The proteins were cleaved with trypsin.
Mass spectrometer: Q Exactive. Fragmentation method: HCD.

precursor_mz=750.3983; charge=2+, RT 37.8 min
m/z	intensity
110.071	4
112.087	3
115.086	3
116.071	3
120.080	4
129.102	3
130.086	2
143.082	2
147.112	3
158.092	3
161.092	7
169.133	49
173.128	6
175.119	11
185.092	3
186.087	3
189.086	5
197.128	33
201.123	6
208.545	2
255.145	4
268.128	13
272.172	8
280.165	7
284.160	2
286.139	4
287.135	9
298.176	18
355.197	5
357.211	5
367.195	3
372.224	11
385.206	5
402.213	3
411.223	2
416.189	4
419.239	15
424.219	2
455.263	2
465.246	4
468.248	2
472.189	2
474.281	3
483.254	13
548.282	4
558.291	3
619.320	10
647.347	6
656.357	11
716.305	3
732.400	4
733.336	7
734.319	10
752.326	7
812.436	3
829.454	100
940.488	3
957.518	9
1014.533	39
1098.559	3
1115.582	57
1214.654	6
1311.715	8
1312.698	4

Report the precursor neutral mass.
It comes to 1498.782 Da, via (m/z − 1.00728) × 2.

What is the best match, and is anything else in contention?
TSPVTGQPIAEFPR (very strong)

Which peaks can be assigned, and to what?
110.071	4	?
112.087	3	imm(R-NH3)
115.086	3	?
116.071	3	?
120.080	4	imm(F)
129.102	3	?
130.086	2	?
143.082	2	?
147.112	3	?
158.092	3	y1-NH3
161.092	7	a2
169.133	49	internal PV-CO
173.128	6	internal VT-CO
175.119	11	y1
185.092	3	internal SP
186.087	3	internal GQ
189.086	5	b2
197.128	33	internal PV
201.123	6	internal VT
208.545	2	?
255.145	4	y2-NH3
268.128	13	b3-H2O
272.172	8	y2
280.165	7	internal PVT-H2O
284.160	2	internal SPV
286.139	4	b3
287.135	9	internal TGQ
298.176	18	internal PVT
355.197	5	internal PVTG
357.211	5	a4
367.195	3	b4-H2O
372.224	11	?
385.206	5	b4
402.213	3	y3-NH3
411.223	2	internal PIAE
416.189	4	?
419.239	15	y3
424.219	2	?
455.263	2	?
465.246	4	?
468.248	2	b5-H2O
472.189	2	?
474.281	3	?
483.254	13	internal PVTGQ
548.282	4	y4
558.291	3	y10²⁺
619.320	10	y5
647.347	6	y12-H2O²⁺
656.357	11	y12²⁺
716.305	3	?
732.400	4	y6
733.336	7	?
734.319	10	?
752.326	7	?
812.436	3	y7-NH3
829.454	100	y7
940.488	3	y8-NH3
957.518	9	y8
1014.533	39	y9
1098.559	3	y10-NH3
1115.582	57	y10
1214.654	6	y11
1311.715	8	y12
1312.698	4	?